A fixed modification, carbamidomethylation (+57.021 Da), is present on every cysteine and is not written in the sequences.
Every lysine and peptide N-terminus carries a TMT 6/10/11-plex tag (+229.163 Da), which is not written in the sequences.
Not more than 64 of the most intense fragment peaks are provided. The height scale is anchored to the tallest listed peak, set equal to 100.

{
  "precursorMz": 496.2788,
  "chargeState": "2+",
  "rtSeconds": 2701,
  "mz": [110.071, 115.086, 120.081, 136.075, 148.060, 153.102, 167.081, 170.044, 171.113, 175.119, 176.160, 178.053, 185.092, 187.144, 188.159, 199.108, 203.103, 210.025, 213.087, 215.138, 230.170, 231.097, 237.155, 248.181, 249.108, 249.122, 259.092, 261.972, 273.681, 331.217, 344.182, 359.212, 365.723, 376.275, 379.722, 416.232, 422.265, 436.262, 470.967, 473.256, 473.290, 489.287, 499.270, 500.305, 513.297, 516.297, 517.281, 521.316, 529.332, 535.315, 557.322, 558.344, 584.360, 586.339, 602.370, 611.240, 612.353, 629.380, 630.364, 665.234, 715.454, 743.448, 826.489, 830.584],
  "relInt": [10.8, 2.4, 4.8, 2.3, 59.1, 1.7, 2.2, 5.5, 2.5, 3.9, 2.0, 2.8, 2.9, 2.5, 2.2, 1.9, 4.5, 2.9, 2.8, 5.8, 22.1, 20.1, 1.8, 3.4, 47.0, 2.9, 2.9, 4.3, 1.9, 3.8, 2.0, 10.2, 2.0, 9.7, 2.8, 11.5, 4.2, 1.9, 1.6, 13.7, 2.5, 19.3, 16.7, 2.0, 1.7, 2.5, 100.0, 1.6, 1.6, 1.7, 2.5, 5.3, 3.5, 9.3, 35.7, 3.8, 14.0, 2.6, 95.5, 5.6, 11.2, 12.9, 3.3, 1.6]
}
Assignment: EGTLITE
Probability correct: 99%
Could also be: nothing close
Modified residues: only the fixed ones; Calculated mass: 990.5436 Da; Error: -0.6 ppm; Residues whose order the peaks leave open: none
Fragment matches: 148.060 (y1) | 187.144 (TL-CO internal) | 215.138 (TL internal) | 230.170 (whole tag) | 231.097 (y2-H2O) | 249.108 (y2) | 331.217 (a1) | 344.182 (y3-H2O) | 359.212 (b1) | 416.232 (b2) | 489.287 (a3) | 499.270 (b3-H2O) | 517.281 (b3) | 602.370 (a4) | 612.353 (b4-H2O) | 630.364 (b4) | 715.454 (a5) | 743.448 (b5) | 826.489 (b6-H2O)

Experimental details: The proteins were cleaved with trypsin.